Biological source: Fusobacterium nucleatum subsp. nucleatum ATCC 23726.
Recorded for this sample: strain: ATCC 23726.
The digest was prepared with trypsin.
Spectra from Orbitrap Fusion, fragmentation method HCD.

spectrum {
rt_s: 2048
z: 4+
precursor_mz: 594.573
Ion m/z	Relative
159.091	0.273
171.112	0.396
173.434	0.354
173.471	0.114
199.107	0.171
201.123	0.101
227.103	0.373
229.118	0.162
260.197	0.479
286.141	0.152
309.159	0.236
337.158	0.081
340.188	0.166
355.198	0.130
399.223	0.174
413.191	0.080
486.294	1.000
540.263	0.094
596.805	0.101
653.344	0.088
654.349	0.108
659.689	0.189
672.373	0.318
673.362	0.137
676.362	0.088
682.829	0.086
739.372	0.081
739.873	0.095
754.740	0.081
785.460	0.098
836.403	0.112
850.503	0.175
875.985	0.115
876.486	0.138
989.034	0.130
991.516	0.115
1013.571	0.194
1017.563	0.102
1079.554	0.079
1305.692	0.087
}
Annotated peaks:
Imm-W	159.091
b2	171.112
int(PE-CO)	199.107
int(LD-CO)	201.123
int(PE)	227.103
int(LD)	229.118
y2	260.197
int(GLD)	286.141
int(PEL)	340.188
int(PEK)	355.198
b4	399.223
y4	486.294
y16^3	659.689
y5	672.373
b13^2	739.372
b13^2+i	739.873
y19^3	754.740
y6	785.460
y14^2	875.985
y14^2+i	876.486
y16^2	989.034
y8	1013.571
Interpretation: LGLDPEKFNGYKDLLWPELK
Posterior probability: 0.99
Competing matches: none found
Modified residues: none | Calculated mass: 2374.2573 Da | Explained intensity: 69% | Cleavages seen: 10 of 19 | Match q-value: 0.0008 | Source protein: ABC transporter, solute-binding protein (HMPREF0397_0709, D5RBX4) | Position in protein: 151-170 | Residues whose order the peaks leave open: L3-D4, P5-E6, K7-K12, P17-E18, L19-K20